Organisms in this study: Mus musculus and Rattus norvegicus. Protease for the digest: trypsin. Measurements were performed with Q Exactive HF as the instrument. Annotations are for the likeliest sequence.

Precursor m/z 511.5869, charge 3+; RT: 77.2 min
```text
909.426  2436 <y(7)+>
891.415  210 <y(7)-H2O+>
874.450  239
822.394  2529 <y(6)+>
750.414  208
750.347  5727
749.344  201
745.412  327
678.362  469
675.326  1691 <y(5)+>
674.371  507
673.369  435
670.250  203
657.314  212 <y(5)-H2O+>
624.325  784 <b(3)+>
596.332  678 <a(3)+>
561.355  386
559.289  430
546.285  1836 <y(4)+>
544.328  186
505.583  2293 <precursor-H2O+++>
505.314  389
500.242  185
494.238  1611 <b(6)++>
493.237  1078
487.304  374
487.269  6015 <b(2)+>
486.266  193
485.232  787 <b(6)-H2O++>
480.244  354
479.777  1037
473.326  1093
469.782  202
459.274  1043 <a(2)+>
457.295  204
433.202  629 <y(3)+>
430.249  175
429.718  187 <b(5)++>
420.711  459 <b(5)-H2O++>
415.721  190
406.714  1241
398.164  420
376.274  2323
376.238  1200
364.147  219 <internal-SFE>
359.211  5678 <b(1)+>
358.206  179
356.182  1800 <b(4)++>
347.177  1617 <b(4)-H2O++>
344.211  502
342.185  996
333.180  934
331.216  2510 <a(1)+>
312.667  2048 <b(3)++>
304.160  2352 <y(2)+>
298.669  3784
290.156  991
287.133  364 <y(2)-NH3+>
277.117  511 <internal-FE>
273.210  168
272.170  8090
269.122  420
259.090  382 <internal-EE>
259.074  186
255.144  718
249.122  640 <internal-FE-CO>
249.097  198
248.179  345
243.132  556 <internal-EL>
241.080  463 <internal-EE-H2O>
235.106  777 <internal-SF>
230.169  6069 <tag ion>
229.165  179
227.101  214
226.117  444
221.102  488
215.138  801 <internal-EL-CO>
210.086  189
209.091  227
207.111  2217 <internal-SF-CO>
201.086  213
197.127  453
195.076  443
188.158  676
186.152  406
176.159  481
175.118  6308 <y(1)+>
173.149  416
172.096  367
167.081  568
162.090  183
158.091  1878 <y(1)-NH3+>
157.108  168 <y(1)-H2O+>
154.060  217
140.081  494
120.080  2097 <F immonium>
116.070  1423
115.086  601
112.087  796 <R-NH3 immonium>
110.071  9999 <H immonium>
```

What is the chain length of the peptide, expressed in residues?
A total of 10 residues.

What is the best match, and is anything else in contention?
1. (+229.16)-EQHSFELEER (very strong)